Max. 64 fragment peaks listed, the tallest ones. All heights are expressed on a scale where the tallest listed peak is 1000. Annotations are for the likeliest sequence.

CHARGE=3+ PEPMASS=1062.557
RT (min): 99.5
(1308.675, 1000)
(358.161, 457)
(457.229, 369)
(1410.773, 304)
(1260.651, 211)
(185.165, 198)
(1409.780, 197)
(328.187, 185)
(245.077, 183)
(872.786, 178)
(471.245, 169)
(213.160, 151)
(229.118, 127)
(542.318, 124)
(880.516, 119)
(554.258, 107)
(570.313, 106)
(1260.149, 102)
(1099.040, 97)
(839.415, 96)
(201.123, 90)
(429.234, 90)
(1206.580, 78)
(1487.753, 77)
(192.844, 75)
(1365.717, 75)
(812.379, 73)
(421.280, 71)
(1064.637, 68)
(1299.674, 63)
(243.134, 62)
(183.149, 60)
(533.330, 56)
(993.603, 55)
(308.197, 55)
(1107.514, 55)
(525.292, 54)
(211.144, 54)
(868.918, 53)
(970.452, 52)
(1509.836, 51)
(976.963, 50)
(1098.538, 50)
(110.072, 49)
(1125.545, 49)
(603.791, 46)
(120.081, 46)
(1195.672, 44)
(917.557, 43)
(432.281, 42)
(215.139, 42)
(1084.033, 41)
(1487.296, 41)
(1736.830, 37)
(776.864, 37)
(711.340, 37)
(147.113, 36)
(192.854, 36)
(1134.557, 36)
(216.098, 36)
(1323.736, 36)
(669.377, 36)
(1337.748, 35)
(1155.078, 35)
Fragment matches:
y1 +K	147.113
y4 +TLA	432.281
y5 +T	533.330
y8 +SFL	880.516
y9 +I	993.603
y10 +A	1064.637
y11 +M	1195.672
y12 +Q	1323.736
y13 +S	1410.773
y14 +V	1509.836
y20^2	1098.538
y21^2 +I	1155.078
y23^2 +PL	1260.149
y24^2 +P	1308.675
b2 +VL	213.160
b3 +D	328.187
b4 +E	457.229
b5 +L	570.313
y2-NH3	201.123
y24-H2O^2	1299.674
a2	185.165
a4	429.234
a5	542.318
internal LP-CO	183.149
internal LP	211.144
internal LT	215.139
internal SQ	216.098
internal LD	229.118
internal EL	243.134
internal DE	245.077
internal LPP	308.197
internal LDE	358.161
internal LPPL	421.280
internal LDEL	471.245
immonium H	110.072
immonium F	120.081
y20^2 M+1	1099.040
y23^2 M+1	1260.651
Possible sequences: {"VLDELPPLISESDMHVSQMAISFLTTLAK": "99%"}
Formula: C142H233N33O45S2; Calculated monoisotopic mass: 3184.6400 Da; Matched intensity: 75%; Bonds covered: 17 of 28; From protein: Cullin-associated NEDD8-dissociated protein 1 (CAND1, Q86VP6); Protein positions: 693-721; Protein's organism: Homo sapiens; Precursor neutral mass: 3184.649 Da; Order not shown by the fragments: V1-L2, P7-L8, S10-H15, S22-L24, T26-A28

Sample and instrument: Organism of origin: Homo sapiens. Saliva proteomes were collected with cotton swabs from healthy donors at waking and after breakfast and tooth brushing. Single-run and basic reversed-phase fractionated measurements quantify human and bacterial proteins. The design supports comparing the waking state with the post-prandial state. The fragmentation method was HCD.